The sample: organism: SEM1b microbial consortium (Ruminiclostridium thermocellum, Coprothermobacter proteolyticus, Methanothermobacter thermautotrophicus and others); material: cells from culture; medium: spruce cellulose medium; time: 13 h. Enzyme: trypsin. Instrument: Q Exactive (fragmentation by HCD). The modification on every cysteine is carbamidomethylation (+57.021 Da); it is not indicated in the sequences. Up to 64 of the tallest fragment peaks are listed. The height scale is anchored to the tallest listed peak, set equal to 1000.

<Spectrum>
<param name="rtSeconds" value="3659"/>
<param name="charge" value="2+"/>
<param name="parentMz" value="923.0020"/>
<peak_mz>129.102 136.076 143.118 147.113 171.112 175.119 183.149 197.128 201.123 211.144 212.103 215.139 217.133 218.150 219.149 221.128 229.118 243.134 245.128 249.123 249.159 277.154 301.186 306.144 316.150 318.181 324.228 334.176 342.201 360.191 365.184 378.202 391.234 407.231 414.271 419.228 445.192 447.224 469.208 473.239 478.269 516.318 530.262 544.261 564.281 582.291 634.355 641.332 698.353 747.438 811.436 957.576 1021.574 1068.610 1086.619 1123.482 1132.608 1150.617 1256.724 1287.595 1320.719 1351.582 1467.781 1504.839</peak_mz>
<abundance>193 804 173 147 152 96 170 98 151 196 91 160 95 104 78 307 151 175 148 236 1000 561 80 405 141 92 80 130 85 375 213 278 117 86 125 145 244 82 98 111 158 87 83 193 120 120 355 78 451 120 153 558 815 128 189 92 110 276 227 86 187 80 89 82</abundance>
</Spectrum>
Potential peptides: {"YITFGIEPLIGYLM[Oxidation]AK": "confident"}
PTMs: oxidation on M14; Formula: C89H137N17O23S; Theoretical neutral mass: 1843.9794 Da; Matched intensity: 82%; From protein: H+transporting two-sector ATPase C (AC39) subunit (Cthe_2265, A3DHN8); Neutral mass: 1843.989 Da
Fragment ions: 147.113 [y1] | 218.150 [y2] | 365.184 [y3] | 478.269 [y4] | 641.332 [y5] | 698.353 [y6] | 811.436 [y7] | 1021.574 [y9] | 1150.617 [y10] | 1320.719 [y12] | 1467.781 [y13] | 277.154 [b2] | 378.202 [b3] | 582.291 [b5] | 129.102 [y1-H2O] | 201.123 [y2-NH3] | 301.186 [y3-CH4SO] | 414.271 [y4-CH4SO] | 634.355 [y6-CH4SO] | 747.438 [y7-CH4SO] | 957.576 [y9-CH4SO] | 1086.619 [y10-CH4SO] | 1132.608 [y10-H2O] | 1256.724 [y12-CH4SO] | 1504.839 [y14-CH4SO] | 360.191 [b3-H2O] | 564.281 [b5-H2O] | 249.159 [a2] | 143.118 [int(GI-CO)] | 171.112 [int(GI)] | 183.149 [int(PL-CO)] | 197.128 [int(IT-H2O)] | 211.144 [int(PL)] | 215.139 [int(IT)] | 221.128 [int(TF-CO)] | 243.134 [int(IE)] | 249.123 [int(TF)] | 306.144 [int(TFG)] | 318.181 [int(FGI)] | 324.228 [int(PLI)] | 334.176 [int(IGY)] | 419.228 [int(ITFG)] | 447.224 [int(FGIE)] | 136.076 [Y immonium]